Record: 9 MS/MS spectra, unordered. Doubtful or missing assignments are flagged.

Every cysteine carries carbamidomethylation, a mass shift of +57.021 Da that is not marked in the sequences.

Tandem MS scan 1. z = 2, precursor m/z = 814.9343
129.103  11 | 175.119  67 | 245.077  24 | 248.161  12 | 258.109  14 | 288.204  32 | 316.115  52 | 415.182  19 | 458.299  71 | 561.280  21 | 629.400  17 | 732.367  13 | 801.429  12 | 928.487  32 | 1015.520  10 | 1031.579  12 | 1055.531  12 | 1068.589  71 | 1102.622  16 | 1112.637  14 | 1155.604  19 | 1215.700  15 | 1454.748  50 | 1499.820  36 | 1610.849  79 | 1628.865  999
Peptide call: EQFRPVAPMVLADR, probability 90%
Matched peaks:
129.103  11 ? | 175.119  67 y1 | 245.077  24 ? | 248.161  12 ? | 258.109  14 b2 | 288.204  32 ? | 316.115  52 ? | 415.182  19 ? | 458.299  71 ? | 561.280  21 b4 | 629.400  17 ? | 732.367  13 ? | 801.429  12 y7 | 928.487  32 ? | 1015.520  10 ? | 1031.579  12 ? | 1055.531  12 ? | 1068.589  71 y10 | 1102.622  16 ? | 1112.637  14 ? | 1155.604  19 b10 | 1215.700  15 ? | 1454.748  50 b13 | 1499.820  36 y13 | 1610.849  79 ? | 1628.865  999 precursor

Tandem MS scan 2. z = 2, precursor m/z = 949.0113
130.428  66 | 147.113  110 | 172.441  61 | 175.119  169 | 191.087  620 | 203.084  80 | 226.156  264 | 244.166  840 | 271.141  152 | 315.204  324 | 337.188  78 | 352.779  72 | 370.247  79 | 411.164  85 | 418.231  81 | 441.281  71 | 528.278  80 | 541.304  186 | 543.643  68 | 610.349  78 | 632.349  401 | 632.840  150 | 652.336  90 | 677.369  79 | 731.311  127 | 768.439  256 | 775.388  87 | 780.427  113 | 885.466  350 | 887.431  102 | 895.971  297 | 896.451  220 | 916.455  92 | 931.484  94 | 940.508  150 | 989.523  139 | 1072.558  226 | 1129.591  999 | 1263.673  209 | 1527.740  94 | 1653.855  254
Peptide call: KLQANNVGPSSSTGQLAPK, probability 90%
Matched peaks:
130.428  66 ? | 147.113  110 y1 | 172.441  61 ? | 175.119  169 ? | 191.087  620 ? | 203.084  80 ? | 226.156  264 y2-H2O | 244.166  840 y2 | 271.141  152 internal-NVG | 315.204  324 y3 | 337.188  78 ? | 352.779  72 ? | 370.247  79 b3 | 411.164  85 ? | 418.231  81 ? | 441.281  71 b4 | 528.278  80 y11-NH3++ | 541.304  186 ? | 543.643  68 ? | 610.349  78 ? | 632.349  401 ? | 632.840  150 ? | 652.336  90 b6-NH3 | 677.369  79 ? | 731.311  127 ? | 768.439  256 b7 | 775.388  87 ? | 780.427  113 ? | 885.466  350 ? | 887.431  102 ? | 895.971  297 ? | 896.451  220 ? | 916.455  92 ? | 931.484  94 ? | 940.508  150 precursor-NH3++ | 989.523  139 ? | 1072.558  226 y11 | 1129.591  999 y12 | 1263.673  209 ? | 1527.740  94 ? | 1653.855  254 b17

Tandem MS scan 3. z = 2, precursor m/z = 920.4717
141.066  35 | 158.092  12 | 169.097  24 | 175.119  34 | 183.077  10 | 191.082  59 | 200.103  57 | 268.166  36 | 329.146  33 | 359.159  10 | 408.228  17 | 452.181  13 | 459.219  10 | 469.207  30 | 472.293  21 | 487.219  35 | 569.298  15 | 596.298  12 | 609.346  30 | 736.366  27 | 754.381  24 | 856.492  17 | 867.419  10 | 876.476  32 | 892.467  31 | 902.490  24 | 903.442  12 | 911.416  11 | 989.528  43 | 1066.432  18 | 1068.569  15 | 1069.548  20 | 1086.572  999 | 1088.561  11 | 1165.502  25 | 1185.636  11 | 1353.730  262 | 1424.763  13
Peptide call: AQESAPAVPPGPEHPVTR, probability 99%
Matched peaks:
141.066  35 ? | 158.092  12 y1-NH3 | 169.097  24 internal-AP | 175.119  34 y1 | 183.077  10 b2-NH3 | 191.082  59 ? | 200.103  57 b2 | 268.166  36 internal-PAV | 329.146  33 b3 | 359.159  10 ? | 408.228  17 ? | 452.181  13 ? | 459.219  10 a5 | 469.207  30 b5-H2O | 472.293  21 y4 | 487.219  35 b5 | 569.298  15 ? | 596.298  12 ? | 609.346  30 y5 | 736.366  27 b8-H2O | 754.381  24 b8 | 856.492  17 ? | 867.419  10 ? | 876.476  32 ? | 892.467  31 y8 | 902.490  24 ? | 903.442  12 ? | 911.416  11 ? | 989.528  43 y9 | 1066.432  18 ? | 1068.569  15 y10-H2O | 1069.548  20 y10-NH3 | 1086.572  999 y10 | 1088.561  11 ? | 1165.502  25 ? | 1185.636  11 y11 | 1353.730  262 y13 | 1424.763  13 y14

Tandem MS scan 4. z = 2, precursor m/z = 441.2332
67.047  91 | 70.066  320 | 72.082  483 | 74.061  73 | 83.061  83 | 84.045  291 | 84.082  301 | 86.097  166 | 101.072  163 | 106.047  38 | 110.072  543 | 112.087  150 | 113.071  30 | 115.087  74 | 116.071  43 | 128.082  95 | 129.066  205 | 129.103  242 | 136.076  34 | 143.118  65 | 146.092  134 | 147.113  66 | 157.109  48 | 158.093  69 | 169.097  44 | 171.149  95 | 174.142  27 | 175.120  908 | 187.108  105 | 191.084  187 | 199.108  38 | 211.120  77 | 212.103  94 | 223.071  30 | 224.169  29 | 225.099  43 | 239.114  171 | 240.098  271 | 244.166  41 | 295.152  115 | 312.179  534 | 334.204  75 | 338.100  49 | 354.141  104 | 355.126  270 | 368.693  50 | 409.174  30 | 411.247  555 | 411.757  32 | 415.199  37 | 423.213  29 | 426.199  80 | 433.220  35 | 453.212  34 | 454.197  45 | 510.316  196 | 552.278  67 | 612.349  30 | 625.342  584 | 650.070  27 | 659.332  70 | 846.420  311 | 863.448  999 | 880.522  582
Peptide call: QQDVVHR, probability 99%
Matched peaks:
67.047  91 ? | 70.066  320 ? | 72.082  483 Imm-V | 74.061  73 ? | 83.061  83 ? | 84.045  291 Imm-Q-NH3 | 84.082  301 ? | 86.097  166 ? | 101.072  163 a1 | 106.047  38 ? | 110.072  543 Imm-H | 112.087  150 Imm-R-NH3 | 113.071  30 ? | 115.087  74 ? | 116.071  43 ? | 128.082  95 ? | 129.066  205 ? | 129.103  242 ? | 136.076  34 ? | 143.118  65 ? | 146.092  134 ? | 147.113  66 ? | 157.109  48 y1-H2O | 158.093  69 y1-NH3 | 169.097  44 ? | 171.149  95 ? | 174.142  27 ? | 175.120  908 y1 | 187.108  105 ? | 191.084  187 ? | 199.108  38 ? | 211.120  77 ? | 212.103  94 ? | 223.071  30 ? | 224.169  29 ? | 225.099  43 ? | 239.114  171 b2-H2O | 240.098  271 b2-NH3 | 244.166  41 ? | 295.152  115 y2-NH3 | 312.179  534 y2 | 334.204  75 ? | 338.100  49 ? | 354.141  104 b3-H2O | 355.126  270 b3-NH3 | 368.693  50 y6-NH3++ | 409.174  30 ? | 411.247  555 y3 | 411.757  32 ? | 415.199  37 ? | 423.213  29 ? | 426.199  80 ? | 433.220  35 ? | 453.212  34 b4-H2O | 454.197  45 b4-NH3 | 510.316  196 y4 | 552.278  67 b5-H2O | 612.349  30 ? | 625.342  584 y5 | 650.070  27 ? | 659.332  70 ? | 846.420  311 ? | 863.448  999 ? | 880.522  582 ?

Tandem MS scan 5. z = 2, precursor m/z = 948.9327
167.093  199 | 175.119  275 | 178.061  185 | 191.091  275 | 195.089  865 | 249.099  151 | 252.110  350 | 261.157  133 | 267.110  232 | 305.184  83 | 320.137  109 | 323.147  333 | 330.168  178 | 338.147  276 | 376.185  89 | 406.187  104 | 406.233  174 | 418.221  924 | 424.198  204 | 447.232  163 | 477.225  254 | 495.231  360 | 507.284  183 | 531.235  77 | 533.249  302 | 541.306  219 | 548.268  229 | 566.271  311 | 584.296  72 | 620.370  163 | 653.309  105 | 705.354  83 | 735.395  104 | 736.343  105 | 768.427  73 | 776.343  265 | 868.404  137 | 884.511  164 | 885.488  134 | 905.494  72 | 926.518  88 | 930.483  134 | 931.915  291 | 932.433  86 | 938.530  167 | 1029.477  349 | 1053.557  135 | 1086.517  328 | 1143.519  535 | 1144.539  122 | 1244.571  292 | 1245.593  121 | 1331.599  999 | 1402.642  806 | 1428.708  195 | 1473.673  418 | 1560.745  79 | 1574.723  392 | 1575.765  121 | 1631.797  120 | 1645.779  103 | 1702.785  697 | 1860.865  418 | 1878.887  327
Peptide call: GHGATAASTGGPGVAGDDGWR, probability 99%
Matched peaks:
167.093  199 a2 | 175.119  275 y1 | 178.061  185 ? | 191.091  275 ? | 195.089  865 b2 | 249.099  151 ? | 252.110  350 b3 | 261.157  133 ? | 267.110  232 ? | 305.184  83 ? | 320.137  109 ? | 323.147  333 b4 | 330.168  178 ? | 338.147  276 ? | 376.185  89 ? | 406.187  104 b10++ | 406.233  174 ? | 418.221  924 y3 | 424.198  204 b5 | 447.232  163 ? | 477.225  254 b6-H2O | 495.231  360 b6 | 507.284  183 ? | 531.235  77 ? | 533.249  302 y4 | 541.306  219 ? | 548.268  229 b7-H2O | 566.271  311 b7 | 584.296  72 ? | 620.370  163 ? | 653.309  105 b8 | 705.354  83 ? | 735.395  104 ? | 736.343  105 b9-H2O | 768.427  73 ? | 776.343  265 y7 | 868.404  137 b11 | 884.511  164 ? | 885.488  134 ? | 905.494  72 ? | 926.518  88 ? | 930.483  134 ? | 931.915  291 ? | 932.433  86 y9 | 938.530  167 ? | 1029.477  349 y10 | 1053.557  135 ? | 1086.517  328 y11 | 1143.519  535 y12 | 1144.539  122 ? | 1244.571  292 y13 | 1245.593  121 ? | 1331.599  999 y14 | 1402.642  806 y15 | 1428.708  195 ? | 1473.673  418 y16 | 1560.745  79 ? | 1574.723  392 y17 | 1575.765  121 ? | 1631.797  120 ? | 1645.779  103 y18 | 1702.785  697 y19 | 1860.865  418 ? | 1878.887  327 ?

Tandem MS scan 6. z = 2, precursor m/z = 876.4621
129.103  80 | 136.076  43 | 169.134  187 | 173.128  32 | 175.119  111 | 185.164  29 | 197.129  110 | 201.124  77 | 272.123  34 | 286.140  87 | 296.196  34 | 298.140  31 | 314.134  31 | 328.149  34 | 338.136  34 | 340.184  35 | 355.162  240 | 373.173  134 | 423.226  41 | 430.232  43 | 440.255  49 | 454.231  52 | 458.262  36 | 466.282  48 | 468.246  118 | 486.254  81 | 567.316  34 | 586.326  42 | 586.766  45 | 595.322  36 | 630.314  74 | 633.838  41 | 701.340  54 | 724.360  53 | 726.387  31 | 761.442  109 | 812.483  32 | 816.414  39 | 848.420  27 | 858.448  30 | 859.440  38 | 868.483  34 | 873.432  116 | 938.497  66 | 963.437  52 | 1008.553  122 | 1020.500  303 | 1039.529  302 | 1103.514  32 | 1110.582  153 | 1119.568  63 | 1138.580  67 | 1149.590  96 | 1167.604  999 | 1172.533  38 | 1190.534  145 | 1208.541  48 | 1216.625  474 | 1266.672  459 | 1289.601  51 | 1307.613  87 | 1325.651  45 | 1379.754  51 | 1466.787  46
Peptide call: GDLSLVGATTLEEYRK, probability 99%
Matched peaks:
129.103  80 y1-H2O | 136.076  43 Imm-Y | 169.134  187 ? | 173.128  32 internal-LS-CO | 175.119  111 ? | 185.164  29 ? | 197.129  110 ? | 201.124  77 internal-LS | 272.123  34 ? | 286.140  87 b3 | 296.196  34 ? | 298.140  31 ? | 314.134  31 ? | 328.149  34 ? | 338.136  34 ? | 340.184  35 ? | 355.162  240 b4-H2O | 373.173  134 b4 | 423.226  41 ? | 430.232  43 ? | 440.255  49 ? | 454.231  52 ? | 458.262  36 a5 | 466.282  48 y3 | 468.246  118 b5-H2O | 486.254  81 b5 | 567.316  34 b6-H2O | 586.326  42 ? | 586.766  45 ? | 595.322  36 y4 | 630.314  74 ? | 633.838  41 y11++ | 701.340  54 ? | 724.360  53 y5 | 726.387  31 ? | 761.442  109 ? | 812.483  32 ? | 816.414  39 ? | 848.420  27 ? | 858.448  30 ? | 859.440  38 ? | 868.483  34 ? | 873.432  116 ? | 938.497  66 y7 | 963.437  52 ? | 1008.553  122 ? | 1020.500  303 ? | 1039.529  302 ? | 1103.514  32 ? | 1110.582  153 y9 | 1119.568  63 ? | 1138.580  67 ? | 1149.590  96 y10-H2O | 1167.604  999 y10 | 1172.533  38 ? | 1190.534  145 ? | 1208.541  48 ? | 1216.625  474 ? | 1266.672  459 y11 | 1289.601  51 ? | 1307.613  87 ? | 1325.651  45 ? | 1379.754  51 y12 | 1466.787  46 y13

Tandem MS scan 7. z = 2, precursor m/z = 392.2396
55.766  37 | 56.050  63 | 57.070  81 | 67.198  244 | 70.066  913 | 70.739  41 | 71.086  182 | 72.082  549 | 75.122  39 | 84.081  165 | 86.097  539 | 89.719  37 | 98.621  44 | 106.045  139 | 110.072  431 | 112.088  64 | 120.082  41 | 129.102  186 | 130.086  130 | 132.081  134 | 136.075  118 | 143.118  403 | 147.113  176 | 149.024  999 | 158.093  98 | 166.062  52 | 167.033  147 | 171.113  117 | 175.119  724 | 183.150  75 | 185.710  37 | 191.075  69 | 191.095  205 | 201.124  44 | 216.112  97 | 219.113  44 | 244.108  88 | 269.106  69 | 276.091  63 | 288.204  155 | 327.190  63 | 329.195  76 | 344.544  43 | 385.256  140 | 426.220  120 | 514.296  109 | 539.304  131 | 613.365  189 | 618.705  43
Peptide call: AVVEPLR, probability 75%
Matched peaks:
55.766  37 ? | 56.050  63 ? | 57.070  81 ? | 67.198  244 ? | 70.066  913 Imm-P | 70.739  41 ? | 71.086  182 ? | 72.082  549 Imm-V | 75.122  39 ? | 84.081  165 ? | 86.097  539 Imm-L/I | 89.719  37 ? | 98.621  44 ? | 106.045  139 ? | 110.072  431 ? | 112.088  64 Imm-R-NH3 | 120.082  41 ? | 129.102  186 ? | 130.086  130 ? | 132.081  134 ? | 136.075  118 ? | 143.118  403 a2 | 147.113  176 ? | 149.024  999 ? | 158.093  98 y1-NH3 | 166.062  52 ? | 167.033  147 ? | 171.113  117 b2 | 175.119  724 y1 | 183.150  75 ? | 185.710  37 ? | 191.075  69 ? | 191.095  205 ? | 201.124  44 ? | 216.112  97 ? | 219.113  44 ? | 244.108  88 ? | 269.106  69 ? | 276.091  63 ? | 288.204  155 y2 | 327.190  63 ? | 329.195  76 ? | 344.544  43 ? | 385.256  140 y3 | 426.220  120 ? | 514.296  109 y4 | 539.304  131 ? | 613.365  189 y5 | 618.705  43 ?

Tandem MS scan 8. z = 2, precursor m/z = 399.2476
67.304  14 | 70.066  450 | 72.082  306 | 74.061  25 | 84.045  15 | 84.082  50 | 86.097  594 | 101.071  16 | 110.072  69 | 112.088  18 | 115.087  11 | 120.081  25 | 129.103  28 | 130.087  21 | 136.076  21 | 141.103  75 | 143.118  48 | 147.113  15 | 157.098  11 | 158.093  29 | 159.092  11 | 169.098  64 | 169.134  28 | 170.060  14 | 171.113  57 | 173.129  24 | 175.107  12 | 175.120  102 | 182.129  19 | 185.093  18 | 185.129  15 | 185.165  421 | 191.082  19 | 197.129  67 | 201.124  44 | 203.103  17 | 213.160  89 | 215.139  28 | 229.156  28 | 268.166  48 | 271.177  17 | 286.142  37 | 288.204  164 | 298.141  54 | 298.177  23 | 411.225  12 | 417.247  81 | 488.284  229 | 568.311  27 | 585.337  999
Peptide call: VIPAELR, probability 80%
Matched peaks:
67.304  14 ? | 70.066  450 Imm-P | 72.082  306 Imm-V | 74.061  25 ? | 84.045  15 Imm-E-H2O | 84.082  50 ? | 86.097  594 Imm-L/I | 101.071  16 ? | 110.072  69 ? | 112.088  18 Imm-R-NH3 | 115.087  11 ? | 120.081  25 ? | 129.103  28 ? | 130.087  21 ? | 136.076  21 ? | 141.103  75 internal-PA-CO | 143.118  48 ? | 147.113  15 ? | 157.098  11 ? | 158.093  29 y1-NH3 | 159.092  11 ? | 169.098  64 internal-PA | 169.134  28 ? | 170.060  14 ? | 171.113  57 ? | 173.129  24 ? | 175.107  12 ? | 175.120  102 y1 | 182.129  19 ? | 185.093  18 ? | 185.129  15 ? | 185.165  421 a2 | 191.082  19 ? | 197.129  67 ? | 201.124  44 ? | 203.103  17 ? | 213.160  89 b2 | 215.139  28 ? | 229.156  28 ? | 268.166  48 ? | 271.177  17 y2-NH3 | 286.142  37 ? | 288.204  164 y2 | 298.141  54 internal-PAE | 298.177  23 ? | 411.225  12 internal-IPAE | 417.247  81 y3 | 488.284  229 y4 | 568.311  27 y5-NH3 | 585.337  999 y5

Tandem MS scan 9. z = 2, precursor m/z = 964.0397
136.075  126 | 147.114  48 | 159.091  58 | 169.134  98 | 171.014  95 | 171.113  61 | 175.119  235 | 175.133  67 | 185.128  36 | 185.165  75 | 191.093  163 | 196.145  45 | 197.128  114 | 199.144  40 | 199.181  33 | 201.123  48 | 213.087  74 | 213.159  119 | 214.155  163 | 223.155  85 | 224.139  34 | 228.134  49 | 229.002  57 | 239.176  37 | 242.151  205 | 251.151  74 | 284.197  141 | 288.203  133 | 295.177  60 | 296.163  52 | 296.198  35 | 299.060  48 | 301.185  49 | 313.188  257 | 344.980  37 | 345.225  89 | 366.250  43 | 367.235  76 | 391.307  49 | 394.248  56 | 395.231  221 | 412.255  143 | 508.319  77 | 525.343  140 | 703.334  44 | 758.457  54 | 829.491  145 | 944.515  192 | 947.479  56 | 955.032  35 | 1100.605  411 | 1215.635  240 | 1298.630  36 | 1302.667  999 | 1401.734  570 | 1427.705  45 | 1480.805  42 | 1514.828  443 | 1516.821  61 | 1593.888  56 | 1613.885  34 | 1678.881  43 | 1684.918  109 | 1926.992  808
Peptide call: no peptide assigned

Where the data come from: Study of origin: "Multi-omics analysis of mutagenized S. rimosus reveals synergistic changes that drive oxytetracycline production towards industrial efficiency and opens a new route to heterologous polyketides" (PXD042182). Taxonomy: Streptomyces rimosus subsp. rimosus. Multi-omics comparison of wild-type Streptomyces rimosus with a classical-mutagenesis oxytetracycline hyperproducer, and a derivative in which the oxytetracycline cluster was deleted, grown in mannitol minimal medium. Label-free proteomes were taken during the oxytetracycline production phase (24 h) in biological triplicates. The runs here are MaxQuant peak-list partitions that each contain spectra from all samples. The digestion used trypsin. The peptides were measured on Q Exactive HF. Processing: isotope clusters collapsed and converted to charge 1; other peaks left as measured.